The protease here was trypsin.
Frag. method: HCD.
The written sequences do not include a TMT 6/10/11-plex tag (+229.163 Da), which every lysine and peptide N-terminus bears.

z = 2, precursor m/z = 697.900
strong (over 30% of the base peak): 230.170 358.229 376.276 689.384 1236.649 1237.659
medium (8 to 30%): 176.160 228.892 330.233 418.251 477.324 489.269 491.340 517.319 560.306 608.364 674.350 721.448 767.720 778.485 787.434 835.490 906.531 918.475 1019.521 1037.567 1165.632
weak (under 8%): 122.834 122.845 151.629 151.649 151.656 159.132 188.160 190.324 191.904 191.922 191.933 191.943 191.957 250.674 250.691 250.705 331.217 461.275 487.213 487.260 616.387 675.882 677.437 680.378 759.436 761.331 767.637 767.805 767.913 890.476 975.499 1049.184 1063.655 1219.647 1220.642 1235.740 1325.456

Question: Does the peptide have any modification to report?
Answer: None to report.

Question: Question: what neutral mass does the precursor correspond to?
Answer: 1393.785 Da, found by subtracting 1.00728 from the m/z and multiplying the difference by 2.

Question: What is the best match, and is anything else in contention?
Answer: QMANLMTK (confidence 99%)

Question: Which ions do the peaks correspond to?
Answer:
376.276: y_1+
477.324: y_2+
608.364: y_3+
721.448: y_4+
835.490: y_5+
418.251: y_5++
906.531: y_6+
1037.567: y_7+
358.229: b_1+
489.269: b_2+
560.306: b_3+
674.350: b_4+
787.434: b_5+
918.475: b_6+
1019.521: b_7+
330.233: a_1+
461.275: a_2+
759.436: a_5+
890.476: a_6+
689.384: parent-NH3++
230.170: whole tag

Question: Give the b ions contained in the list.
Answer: b1, b2, b3, b4, b5, b6 and b7.

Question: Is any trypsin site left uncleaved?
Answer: No, none.

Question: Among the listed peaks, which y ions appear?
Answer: y1, y2, y3, y4, y5, y6 and y7.

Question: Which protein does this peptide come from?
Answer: Phosphoglucomutase (CYJ91_04615, A0AAP8J256), residues 472 to 479; number of other genes with the same peptide: 2.